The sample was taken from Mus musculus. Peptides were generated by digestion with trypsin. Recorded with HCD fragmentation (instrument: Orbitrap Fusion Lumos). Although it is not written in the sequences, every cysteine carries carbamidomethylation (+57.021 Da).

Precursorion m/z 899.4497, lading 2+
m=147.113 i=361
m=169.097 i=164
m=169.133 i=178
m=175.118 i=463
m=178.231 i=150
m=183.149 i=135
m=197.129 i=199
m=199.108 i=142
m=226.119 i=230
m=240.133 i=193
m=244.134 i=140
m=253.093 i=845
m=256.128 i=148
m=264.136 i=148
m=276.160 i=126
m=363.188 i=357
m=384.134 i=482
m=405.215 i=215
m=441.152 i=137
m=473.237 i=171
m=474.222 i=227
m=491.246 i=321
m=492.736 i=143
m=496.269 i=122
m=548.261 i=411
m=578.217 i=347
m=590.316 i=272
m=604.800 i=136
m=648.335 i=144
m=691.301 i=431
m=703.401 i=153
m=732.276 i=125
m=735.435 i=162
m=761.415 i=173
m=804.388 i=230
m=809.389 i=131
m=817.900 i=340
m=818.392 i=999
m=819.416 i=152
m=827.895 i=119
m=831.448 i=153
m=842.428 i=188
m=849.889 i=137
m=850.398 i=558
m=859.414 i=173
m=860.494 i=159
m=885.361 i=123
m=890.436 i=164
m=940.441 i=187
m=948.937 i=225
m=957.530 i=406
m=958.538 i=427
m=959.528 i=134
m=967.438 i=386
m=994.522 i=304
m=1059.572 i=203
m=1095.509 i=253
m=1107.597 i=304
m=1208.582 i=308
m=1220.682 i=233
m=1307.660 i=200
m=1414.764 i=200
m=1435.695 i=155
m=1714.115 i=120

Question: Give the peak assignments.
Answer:
m/z 147.113: y1
m/z 253.093: b2
m/z 276.160: y2
m/z 363.188: y3
m/z 384.134: b3
m/z 405.215: int. LYQ
m/z 441.152: b4
m/z 473.237: y4-H2O
m/z 474.222: y4-NH3
m/z 491.246: y4
m/z 548.261: b9(2+)
m/z 578.217: b5
m/z 590.316: y5
m/z 604.800: b10(2+)
m/z 691.301: b6
m/z 703.401: y6
m/z 804.388: b7
m/z 817.900: b14-NH3(2+)
m/z 831.448: y7
m/z 890.436: precursor-H2O(2+)
m/z 967.438: b8
m/z 994.522: y8
m/z 1095.509: b9
m/z 1107.597: y9
m/z 1208.582: b10
m/z 1220.682: y10
m/z 1307.660: b11
m/z 1414.764: y12
m/z 1435.695: b12

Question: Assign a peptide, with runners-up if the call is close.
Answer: DHMGHLLYQLVQSEK (0.99)

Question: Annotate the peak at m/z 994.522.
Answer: At m/z 994.522: y8, corresponding to the last 8 residues (YQLVQSEK), charge 1+.

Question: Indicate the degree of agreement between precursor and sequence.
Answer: By calculation the m/z is 899.4513, which means an error of -1.7 ppm.